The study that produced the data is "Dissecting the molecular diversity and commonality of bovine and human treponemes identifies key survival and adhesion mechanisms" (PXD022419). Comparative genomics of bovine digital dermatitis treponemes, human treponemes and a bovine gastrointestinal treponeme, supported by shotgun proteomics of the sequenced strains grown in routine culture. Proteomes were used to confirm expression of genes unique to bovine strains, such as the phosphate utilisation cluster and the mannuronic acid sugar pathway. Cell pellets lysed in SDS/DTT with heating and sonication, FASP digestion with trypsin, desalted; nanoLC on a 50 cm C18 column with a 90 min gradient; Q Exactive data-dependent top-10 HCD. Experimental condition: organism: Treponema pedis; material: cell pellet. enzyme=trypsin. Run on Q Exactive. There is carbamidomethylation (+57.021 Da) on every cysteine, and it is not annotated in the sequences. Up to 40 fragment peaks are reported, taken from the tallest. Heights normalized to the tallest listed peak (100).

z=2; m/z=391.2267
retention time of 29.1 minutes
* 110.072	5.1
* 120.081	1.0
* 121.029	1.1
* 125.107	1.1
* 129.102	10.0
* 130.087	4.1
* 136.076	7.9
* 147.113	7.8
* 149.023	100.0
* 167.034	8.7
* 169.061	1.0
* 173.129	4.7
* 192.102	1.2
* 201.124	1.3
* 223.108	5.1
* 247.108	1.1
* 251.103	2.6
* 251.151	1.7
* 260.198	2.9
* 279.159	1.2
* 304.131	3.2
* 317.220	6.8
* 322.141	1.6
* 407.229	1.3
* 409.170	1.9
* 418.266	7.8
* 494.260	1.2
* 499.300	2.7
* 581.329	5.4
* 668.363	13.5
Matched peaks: y1 +K at 147.113, y2 +L at 260.198, y3 +G at 317.220, y4 +T at 418.266, y5 +Y at 581.329, y6 +S at 668.363, b2 +LS at 201.124, y1-18 at 129.102, y1-17 at 130.087, a2 at 173.129, YTG-18 internal at 304.131, YTG internal at 322.141, SYTG internal at 409.170, imm. Y at 136.076
Candidate sequences: {"LSYTGLK": "almost certain"}
Modified residues: none | Calculated mass: 780.4382 Da | Precursor error: +0.9 ppm | Residues the ladder does not order: none